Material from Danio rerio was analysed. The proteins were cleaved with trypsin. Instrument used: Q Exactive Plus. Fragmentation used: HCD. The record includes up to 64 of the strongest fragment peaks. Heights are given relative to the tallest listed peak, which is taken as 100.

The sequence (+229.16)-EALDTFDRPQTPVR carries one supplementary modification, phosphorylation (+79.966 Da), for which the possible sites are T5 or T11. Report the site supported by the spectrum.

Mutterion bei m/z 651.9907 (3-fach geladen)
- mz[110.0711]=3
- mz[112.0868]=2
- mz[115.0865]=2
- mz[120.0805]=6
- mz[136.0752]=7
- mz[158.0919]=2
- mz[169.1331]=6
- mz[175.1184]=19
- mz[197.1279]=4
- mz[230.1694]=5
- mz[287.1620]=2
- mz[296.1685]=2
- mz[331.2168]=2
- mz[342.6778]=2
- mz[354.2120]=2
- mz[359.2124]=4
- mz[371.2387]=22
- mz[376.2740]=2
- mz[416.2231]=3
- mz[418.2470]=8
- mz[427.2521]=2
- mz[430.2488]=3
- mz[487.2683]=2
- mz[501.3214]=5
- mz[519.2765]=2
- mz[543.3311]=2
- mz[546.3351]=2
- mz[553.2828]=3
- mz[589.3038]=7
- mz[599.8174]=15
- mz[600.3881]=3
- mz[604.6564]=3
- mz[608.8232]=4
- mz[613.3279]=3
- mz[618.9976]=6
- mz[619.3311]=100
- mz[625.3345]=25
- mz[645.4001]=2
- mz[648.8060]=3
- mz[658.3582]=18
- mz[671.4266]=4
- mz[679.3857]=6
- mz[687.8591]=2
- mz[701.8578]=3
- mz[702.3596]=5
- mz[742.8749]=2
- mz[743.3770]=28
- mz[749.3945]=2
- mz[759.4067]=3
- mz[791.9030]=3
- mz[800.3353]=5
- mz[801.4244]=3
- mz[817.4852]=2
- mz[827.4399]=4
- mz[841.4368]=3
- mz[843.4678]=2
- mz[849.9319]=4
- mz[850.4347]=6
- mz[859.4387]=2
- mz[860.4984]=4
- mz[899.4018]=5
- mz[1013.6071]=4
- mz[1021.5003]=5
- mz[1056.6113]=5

The site is T11: (+229.16)-EALDTFDRPQT(+79.97)PVR. Ion evidence (b8++ at 589.3038, b5+ at 759.4067 and b7+ at 1021.5003) fits T11, not T5.

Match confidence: confident
Fragment matches: y1+ = 175.1184 | y3+ = 371.2387 | y10++ = 648.8060 | b1+ = 359.2124 | b2+ = 430.2488 | b3+ = 543.3311 | b4+ = 658.3582 | b5+ = 759.4067 | b7+ = 1021.5003 | b8++ = 589.3038 | b10++ = 701.8578 | y1-NH3+ = 158.0919 | y3-NH3+ = 354.2120 | y6-H3PO4+ = 679.3857 | y7-H3PO4++ = 418.2470 | y10-H3PO4++ = 599.8174 | y13-H3PO4++ = 749.3945 | b11-H3PO4++ = 743.3770 | b12-H3PO4++ = 791.9030 | b13-H3PO4++ = 841.4368 | a1+ = 331.2168 | prec-H3PO4+++ = 619.3311 | int(PV-CO) = 169.1331 | int(PV) = 197.1279 | R-NH3 immonium = 112.0868 | F immonium = 120.0805 | cleaved tag = 230.1694